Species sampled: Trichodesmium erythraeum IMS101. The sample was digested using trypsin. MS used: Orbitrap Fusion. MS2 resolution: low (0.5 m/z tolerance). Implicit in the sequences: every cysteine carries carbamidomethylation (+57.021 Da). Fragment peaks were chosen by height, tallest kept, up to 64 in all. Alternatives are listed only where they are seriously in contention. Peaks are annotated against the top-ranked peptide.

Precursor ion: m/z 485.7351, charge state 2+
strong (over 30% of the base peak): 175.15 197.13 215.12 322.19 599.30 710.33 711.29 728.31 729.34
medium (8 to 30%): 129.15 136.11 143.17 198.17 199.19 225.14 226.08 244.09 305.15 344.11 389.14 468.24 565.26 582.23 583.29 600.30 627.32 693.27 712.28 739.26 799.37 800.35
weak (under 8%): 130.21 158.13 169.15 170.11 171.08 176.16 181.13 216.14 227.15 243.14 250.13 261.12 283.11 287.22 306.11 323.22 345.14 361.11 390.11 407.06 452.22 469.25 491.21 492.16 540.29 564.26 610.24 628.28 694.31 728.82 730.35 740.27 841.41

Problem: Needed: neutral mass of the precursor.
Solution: Mass (neutral) 969.456 Da, computed as (m/z − 1.00728) × 2.

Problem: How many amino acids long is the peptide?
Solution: 7 residues in total.

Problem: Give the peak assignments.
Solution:
y(1)	175.15
y(2)	322.19
y(4)	599.30
y(5)	728.31
y(6)	841.41
b(2)	243.14
y(1)-NH3	158.13
y(2)-NH3	305.15
y(4)-NH3	582.23
b(2)-H2O	225.14
a(2)	215.12
a(3)	344.11
b(4)-H2O or y(3)-NH3	468.24
Y immonium	136.11
y(4)-NH3 iso1	583.29
y(4) iso1	600.30

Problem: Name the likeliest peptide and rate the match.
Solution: EIENYFR [confident]

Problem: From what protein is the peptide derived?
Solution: UTP--glucose-1-phosphate uridylyltransferase (cugP, Q116R9), residues 59 to 65.

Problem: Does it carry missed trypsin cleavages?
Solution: No missed sites.

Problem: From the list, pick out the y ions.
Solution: y1, y2, y4, y5 and y6.